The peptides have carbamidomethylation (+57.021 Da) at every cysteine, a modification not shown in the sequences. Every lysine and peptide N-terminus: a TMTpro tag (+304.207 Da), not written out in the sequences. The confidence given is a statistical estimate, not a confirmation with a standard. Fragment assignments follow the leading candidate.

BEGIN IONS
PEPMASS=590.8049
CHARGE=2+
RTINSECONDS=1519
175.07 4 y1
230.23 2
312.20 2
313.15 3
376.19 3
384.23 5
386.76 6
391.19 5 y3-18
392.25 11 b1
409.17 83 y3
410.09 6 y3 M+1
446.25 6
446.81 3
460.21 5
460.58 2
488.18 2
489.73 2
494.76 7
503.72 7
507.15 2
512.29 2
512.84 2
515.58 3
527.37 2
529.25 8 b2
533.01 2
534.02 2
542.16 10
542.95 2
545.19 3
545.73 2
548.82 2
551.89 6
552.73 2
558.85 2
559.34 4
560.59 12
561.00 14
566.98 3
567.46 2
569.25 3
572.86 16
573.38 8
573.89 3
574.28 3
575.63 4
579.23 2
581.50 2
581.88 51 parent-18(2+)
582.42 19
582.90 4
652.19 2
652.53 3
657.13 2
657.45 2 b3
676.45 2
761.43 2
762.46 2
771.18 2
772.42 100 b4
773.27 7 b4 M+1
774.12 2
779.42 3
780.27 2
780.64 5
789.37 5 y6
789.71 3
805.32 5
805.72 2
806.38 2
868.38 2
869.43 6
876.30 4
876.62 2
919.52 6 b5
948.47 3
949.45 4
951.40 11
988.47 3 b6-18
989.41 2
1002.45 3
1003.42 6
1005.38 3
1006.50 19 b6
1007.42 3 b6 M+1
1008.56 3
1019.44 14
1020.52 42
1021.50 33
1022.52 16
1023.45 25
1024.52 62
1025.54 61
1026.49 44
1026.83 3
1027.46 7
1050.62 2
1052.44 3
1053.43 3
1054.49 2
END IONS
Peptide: SHQDFSR [95%]
PTMs: only the fixed ones; Molecular formula: C44[13C]7H78N14[15N]2O16; Explained intensity: 34%; Cleavages seen: 6 of 6; Protein match: Cytoskeleton-associated protein 4 (CKAP4, Q07065); Position in protein: 140-146; Protein's organism: Homo sapiens; Order not shown by the fragments: none

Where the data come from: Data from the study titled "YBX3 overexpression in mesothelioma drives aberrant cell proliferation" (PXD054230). Sample from Homo sapiens. Conditions of this sample: material: cultured cells; mixed conditions: mesothelioma patient-derived cell lines 7T, 8T, 13T and healthy primary control cells. Protease for the digest: trypsin. The peptide ions were fragmented by CID; the mass spectrometer was Orbitrap Fusion Lumos. MS2 resolution: low (0.5 m/z tolerance).